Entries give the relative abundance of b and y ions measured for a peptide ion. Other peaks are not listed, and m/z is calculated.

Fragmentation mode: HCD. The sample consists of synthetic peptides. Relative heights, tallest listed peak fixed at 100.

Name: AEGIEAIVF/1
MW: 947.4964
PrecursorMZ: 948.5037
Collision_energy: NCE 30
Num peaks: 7
201.087 29 b2+
258.108 48 b3+
265.155 12 y2+
371.193 68 b4+
500.235 41 b5+
571.272 100 b6+
684.356 28 b7+

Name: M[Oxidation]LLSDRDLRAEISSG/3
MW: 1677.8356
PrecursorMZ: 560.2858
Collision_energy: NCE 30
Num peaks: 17
163.071 58 y2+
250.103 8 y3+
261.127 14 b2+
374.211 7 b3+
552.294 10 y10++
558.795 1 b9++
594.314 1 b10++
609.807 2 y11++
653.323 39 y12++
658.835 38 b11++
709.865 100 y13++
715.377 32 b12++
758.893 66 b13++
766.407 28 y14++
802.409 11 b14++
832.452 5 y8+
847.398 7 b7+

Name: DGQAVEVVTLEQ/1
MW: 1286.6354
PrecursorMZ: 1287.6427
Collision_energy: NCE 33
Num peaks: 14
147.076 8 y1+
173.056 3 b2+
276.119 8 y2+
301.114 50 b3+
372.151 100 b4+
389.203 5 y3+
471.220 69 b5+
490.251 5 y4+
589.319 3 y5+
600.262 99 b6+
688.388 1 y6+
699.331 72 b7+
798.399 14 b8+
899.447 6 b9+

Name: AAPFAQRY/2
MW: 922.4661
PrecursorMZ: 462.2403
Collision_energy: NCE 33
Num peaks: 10
143.081 8 b2+
182.081 5 y1+
240.134 1 b3+
338.182 3 y2+
342.677 2 y5++
391.203 66 y6++
466.241 12 y3+
537.278 90 y4+
684.346 100 y5+
781.399 34 y6+

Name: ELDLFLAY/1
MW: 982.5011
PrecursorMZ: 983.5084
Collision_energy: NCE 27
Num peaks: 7
243.134 28 b2+
253.118 31 y2+
358.161 100 b3+
471.245 71 b4+
618.313 89 b5+
731.397 39 b6+
802.435 36 b7+

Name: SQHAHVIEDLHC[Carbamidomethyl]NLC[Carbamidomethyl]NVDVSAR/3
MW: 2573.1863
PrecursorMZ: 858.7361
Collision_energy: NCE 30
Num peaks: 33
175.119 15 y1+
216.098 12 b2+
333.188 33 y3+
353.157 50 b3+
424.194 47 b4+
432.257 73 y4+
451.728 8 b8++
509.241 13 b9++
547.283 27 y5+
561.253 29 b5+
634.313 12 b11++
646.352 15 y6+
660.321 42 b6+
714.328 36 b12++
722.825 69 y12++
760.395 32 y7+
771.349 44 b13++
773.405 9 b7+
779.367 77 y13++
827.891 13 b14++
920.425 65 y8+
957.943 53 y16++
964.928 10 b16++
1007.478 46 y17++
1017.475 68 b9+
1033.510 46 y9+
1071.976 15 b18++
1076.007 100 y18++
1111.526 38 y19++
1130.559 41 b10+
1147.552 63 y10+
1307.583 79 y11+
1444.642 9 y12+

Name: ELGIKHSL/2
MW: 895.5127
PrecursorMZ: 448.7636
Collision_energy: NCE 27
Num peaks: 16
110.071 13 immonium H
132.102 13 y1+
219.134 39 y2+
243.134 19 b2+
300.155 7 b3+
327.700 35 y6++
339.700 5 b6++
356.193 39 y3+
383.216 59 b7++
384.242 33 y7++
484.288 37 y4+
597.372 9 y5+
654.393 100 y6+
678.393 5 b6+
765.425 22 b7+
767.477 6 y7+

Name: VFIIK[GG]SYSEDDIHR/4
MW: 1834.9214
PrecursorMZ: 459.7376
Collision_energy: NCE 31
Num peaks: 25
156.593 10 y2++
175.119 54 y1+
213.135 25 y3++
219.110 7 y5+++
247.144 100 b2+
270.648 13 y4++
312.178 65 y2+
328.162 24 y5++
360.228 32 b3+
392.683 8 y6++
425.262 48 y3+
436.199 73 y7++
455.213 14 y10+++
492.907 24 y11+++
517.731 15 y8++
530.602 13 y12+++
540.289 51 y4+
561.247 33 y9++
655.316 97 y5+
682.315 79 y10++
738.857 40 y11++
784.358 45 y6+
871.390 85 y7+
1034.454 30 y8+
1121.486 47 y9+

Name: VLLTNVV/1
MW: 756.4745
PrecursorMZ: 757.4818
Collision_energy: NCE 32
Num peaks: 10
118.086 1 y1+
213.160 100 b2+
217.155 13 y2+
326.244 38 b3+
331.198 7 y3+
427.292 22 b4+
432.245 10 y4+
541.334 37 b5+
545.329 4 y5+
640.403 35 b6+